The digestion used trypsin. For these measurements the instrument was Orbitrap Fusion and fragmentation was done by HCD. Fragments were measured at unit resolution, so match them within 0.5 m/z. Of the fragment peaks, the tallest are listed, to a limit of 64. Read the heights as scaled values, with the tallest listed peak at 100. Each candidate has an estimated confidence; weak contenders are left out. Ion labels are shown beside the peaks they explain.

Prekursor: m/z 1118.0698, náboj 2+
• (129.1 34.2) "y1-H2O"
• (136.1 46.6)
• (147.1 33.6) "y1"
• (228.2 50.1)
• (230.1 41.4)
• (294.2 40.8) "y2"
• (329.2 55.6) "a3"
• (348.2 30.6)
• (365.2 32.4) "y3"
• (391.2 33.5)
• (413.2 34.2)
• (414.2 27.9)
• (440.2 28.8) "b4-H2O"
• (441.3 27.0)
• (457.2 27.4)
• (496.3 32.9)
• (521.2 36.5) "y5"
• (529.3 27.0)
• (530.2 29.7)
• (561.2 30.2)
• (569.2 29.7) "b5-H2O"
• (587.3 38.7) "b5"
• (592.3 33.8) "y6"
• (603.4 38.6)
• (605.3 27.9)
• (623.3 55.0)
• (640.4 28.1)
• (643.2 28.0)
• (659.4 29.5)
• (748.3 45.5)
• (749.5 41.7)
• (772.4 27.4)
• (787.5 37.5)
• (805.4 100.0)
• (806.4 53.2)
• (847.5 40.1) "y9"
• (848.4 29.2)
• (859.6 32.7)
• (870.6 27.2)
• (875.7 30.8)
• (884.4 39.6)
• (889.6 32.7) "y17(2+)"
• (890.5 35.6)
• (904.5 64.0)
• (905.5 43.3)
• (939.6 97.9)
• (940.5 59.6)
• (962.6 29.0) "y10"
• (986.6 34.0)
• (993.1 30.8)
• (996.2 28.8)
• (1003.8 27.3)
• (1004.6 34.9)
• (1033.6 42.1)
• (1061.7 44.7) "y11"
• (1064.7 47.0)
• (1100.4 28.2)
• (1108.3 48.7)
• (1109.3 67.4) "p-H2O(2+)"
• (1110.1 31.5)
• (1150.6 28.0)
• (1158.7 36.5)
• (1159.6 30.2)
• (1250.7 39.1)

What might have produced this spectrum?
LDQTEMDKVNVDLAAAGVAFK
Match probability: 0.99

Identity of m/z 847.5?
The ion observed at m/z 847.5 is y9. It represents the last 9 residues (LAAAGVAFK), charge 1+.